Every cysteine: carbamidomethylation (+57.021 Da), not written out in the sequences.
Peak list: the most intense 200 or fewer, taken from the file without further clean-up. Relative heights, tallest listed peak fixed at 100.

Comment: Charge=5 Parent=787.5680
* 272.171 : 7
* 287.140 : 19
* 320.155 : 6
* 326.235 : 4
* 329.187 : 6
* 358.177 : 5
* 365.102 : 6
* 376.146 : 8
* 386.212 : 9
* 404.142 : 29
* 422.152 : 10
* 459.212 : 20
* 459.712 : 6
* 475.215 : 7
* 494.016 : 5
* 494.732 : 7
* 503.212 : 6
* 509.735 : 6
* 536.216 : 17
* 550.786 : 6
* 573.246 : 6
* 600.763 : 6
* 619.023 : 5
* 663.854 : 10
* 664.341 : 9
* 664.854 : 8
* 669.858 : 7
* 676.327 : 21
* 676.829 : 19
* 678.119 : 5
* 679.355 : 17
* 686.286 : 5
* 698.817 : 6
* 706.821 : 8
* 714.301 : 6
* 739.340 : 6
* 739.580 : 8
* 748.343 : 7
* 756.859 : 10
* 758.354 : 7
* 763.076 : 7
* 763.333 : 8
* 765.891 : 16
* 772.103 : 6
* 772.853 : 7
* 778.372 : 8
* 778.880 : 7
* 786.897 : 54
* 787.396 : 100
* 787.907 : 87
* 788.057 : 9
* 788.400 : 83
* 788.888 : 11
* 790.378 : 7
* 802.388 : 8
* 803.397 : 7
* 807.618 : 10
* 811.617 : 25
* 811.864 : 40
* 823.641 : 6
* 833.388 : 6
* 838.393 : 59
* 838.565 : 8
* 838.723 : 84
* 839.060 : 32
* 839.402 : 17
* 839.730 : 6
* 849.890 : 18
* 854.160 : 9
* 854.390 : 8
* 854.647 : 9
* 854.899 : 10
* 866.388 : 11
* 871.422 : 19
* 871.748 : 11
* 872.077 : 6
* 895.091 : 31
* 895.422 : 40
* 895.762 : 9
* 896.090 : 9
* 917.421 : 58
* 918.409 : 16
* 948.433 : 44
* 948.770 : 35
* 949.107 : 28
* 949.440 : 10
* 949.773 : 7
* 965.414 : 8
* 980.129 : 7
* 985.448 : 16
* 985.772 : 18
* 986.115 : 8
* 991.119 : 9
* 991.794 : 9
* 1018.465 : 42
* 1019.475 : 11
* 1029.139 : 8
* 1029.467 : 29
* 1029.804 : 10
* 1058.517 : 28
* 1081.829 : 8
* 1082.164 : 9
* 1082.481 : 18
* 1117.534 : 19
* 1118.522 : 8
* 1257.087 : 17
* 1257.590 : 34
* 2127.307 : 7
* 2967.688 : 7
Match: EEYVGLSANQCAVPAKDRVDCGYPHVTPKECNNR
Assignment confidence: 90%
Modified residues: only the fixed ones
Formula: C164H257N51O56S3
Precursor mass error: +1.1 ppm
Share of listed intensity explained: 42%
Backbone bonds with an ion: 13 of 33
From protein: Trefoil factor 3 (TFF3, Q07654)
Position in protein: 22-55
Organism: Homo sapiens
Precursor neutral mass: 3932.804 Da
Assignments: b_3-H2O+ = 404.142, b_3+ = 422.152, y_7++ = 459.212, y_7++ isotope = 459.712, b_4-H2O+ = 503.212, y_8++ = 509.735, y_11++ = 676.327, y_11++ isotope = 676.829, y_21+++ = 838.393, y_21+++ isotope = 838.723, y_21+++ 2nd isotope = 839.060, y_21+++ 3rd isotope = 839.402, y_14++ = 866.388, y_22+++ = 871.422, y_23+++ = 895.091, y_23+++ isotope = 895.422, y_23+++ 2nd isotope = 895.762, y_23+++ 3rd isotope = 896.090, y_7+ = 917.421, y_24+++ = 948.433, y_24+++ isotope = 948.770, y_24+++ 2nd isotope = 949.107, y_24+++ 3rd isotope = 949.440, y_25+++ = 991.119, y_8+ = 1018.465, y_8+ isotope = 1019.475, y_26+++ = 1029.139, y_28+++ = 1081.829, y_28+++ isotope = 1082.164, y_9+ = 1117.534, y_21++ = 1257.087, y_21++ isotope = 1257.590

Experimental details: The specimen is from Homo sapiens. Sample conditions: material: urine; method: MStern blot, Q Exactive, 75 min gradient, DDA. The spectra were recorded with HCD fragmentation.